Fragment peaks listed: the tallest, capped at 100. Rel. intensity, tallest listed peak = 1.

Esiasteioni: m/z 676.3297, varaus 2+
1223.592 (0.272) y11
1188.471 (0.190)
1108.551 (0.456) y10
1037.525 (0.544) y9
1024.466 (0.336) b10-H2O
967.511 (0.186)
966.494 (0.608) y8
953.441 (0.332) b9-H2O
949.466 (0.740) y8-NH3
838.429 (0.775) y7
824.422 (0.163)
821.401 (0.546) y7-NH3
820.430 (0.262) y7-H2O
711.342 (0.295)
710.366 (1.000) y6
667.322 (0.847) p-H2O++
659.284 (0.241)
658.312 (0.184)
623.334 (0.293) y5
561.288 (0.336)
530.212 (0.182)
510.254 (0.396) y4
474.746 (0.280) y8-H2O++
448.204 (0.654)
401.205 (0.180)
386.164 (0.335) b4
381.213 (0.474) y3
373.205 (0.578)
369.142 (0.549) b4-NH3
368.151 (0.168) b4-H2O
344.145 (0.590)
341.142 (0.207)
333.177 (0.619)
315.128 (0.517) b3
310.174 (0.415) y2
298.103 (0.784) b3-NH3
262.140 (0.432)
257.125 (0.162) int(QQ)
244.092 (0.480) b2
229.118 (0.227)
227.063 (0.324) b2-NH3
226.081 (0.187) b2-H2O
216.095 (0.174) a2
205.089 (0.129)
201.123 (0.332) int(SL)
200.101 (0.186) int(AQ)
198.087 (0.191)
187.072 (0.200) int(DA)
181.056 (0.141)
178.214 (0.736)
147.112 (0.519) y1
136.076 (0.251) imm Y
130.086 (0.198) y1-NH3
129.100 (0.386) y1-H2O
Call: QDAAQQSLEAYK [99%]
Elemental formula: C57H90N16O22
Mass error: +2.4 ppm
Bonds covered: 11 of 11
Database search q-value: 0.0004
From protein: Uncharacterized protein (I4F81_000679, A0ACC3BJY4)
Order taken from the database: none

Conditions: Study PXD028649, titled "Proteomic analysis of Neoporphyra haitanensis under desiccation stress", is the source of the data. The sample comes from Pyropia haitanensis. Sample conditions: material: thalli; treatment: hydrated (control). The proteins underwent trypsin digestion. Instrument = Orbitrap Fusion Lumos; fragmentation = HCD.